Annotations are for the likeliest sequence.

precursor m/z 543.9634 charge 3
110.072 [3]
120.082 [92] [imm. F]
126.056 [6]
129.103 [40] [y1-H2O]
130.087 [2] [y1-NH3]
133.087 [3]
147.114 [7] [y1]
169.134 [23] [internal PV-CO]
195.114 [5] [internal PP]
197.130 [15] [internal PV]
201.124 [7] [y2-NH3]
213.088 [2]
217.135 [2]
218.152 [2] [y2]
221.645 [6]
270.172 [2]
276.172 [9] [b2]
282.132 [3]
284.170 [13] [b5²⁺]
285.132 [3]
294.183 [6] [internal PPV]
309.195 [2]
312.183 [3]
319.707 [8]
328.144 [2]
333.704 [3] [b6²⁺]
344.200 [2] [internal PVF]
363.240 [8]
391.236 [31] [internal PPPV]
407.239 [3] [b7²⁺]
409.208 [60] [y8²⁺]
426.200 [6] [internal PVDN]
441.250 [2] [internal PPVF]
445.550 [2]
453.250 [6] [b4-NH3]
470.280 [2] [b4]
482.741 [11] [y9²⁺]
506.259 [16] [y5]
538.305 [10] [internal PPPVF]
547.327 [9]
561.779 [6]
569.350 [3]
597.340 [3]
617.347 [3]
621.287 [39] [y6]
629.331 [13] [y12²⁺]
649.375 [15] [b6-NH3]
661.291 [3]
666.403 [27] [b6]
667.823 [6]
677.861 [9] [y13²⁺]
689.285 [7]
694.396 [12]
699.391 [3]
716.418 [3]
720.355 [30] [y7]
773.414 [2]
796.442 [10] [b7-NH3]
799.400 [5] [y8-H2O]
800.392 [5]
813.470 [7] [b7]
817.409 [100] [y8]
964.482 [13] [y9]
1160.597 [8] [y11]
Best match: FKPPPVFPVDNSSAK (prob. 0.99)
Molecular formula: C77H116N18O21; Theoretical neutral mass: 1628.8562 Da; Precursor error: +7.4 ppm; Share of listed intensity explained: 84%; Protein match: FMR1-interacting protein NUFIP2 (NUFIP2, Q7Z417); Protein positions: 337-351; Organism: Homo sapiens

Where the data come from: In terms of species, the sample is from Homo sapiens. Fragmentation technique: HCD.